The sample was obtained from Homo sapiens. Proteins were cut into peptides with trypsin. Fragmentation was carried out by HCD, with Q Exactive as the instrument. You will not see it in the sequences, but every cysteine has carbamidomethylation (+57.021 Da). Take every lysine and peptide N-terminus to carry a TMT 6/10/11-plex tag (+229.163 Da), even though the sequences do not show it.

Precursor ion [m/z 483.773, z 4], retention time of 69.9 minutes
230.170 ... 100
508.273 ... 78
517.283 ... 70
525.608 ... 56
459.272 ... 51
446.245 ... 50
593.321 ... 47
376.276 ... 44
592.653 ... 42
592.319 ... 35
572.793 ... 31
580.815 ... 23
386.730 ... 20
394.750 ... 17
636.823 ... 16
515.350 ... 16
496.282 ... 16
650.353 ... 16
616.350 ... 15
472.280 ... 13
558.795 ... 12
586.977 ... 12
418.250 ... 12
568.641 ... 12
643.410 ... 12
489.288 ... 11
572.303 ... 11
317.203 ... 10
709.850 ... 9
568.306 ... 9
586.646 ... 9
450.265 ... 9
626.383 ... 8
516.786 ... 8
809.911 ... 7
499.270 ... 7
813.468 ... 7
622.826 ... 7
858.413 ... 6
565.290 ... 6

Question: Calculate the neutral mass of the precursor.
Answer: Computed: 1931.063 Da. Method: (m/z − 1.00728) × 4.

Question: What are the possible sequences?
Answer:
1) SEAVRQDEQQRK | 0.99

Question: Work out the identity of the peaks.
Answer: cleaved tag at 230.17; b1 at 317.20; y1 at 376.28; b5++ at 386.73; y4++ at 394.75; a2 at 418.25; b2 at 446.25; y5-H2O++ at 450.27; y5++ at 459.27; a3 at 489.29; y10+++ at 496.28; b3-H2O at 499.27; b7++ at 508.27; y2-NH3 at 515.35; y6++ at 516.79; b3 at 517.28; y7-NH3++ at 572.30; b8++ at 572.79; y7++ at 580.82; b4 at 616.35; b9++ at 636.82; y3-NH3 at 643.41; y8-NH3++ at 650.35

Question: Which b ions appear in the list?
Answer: b1, b2, b3, b4, b5, b7, b8 and b9.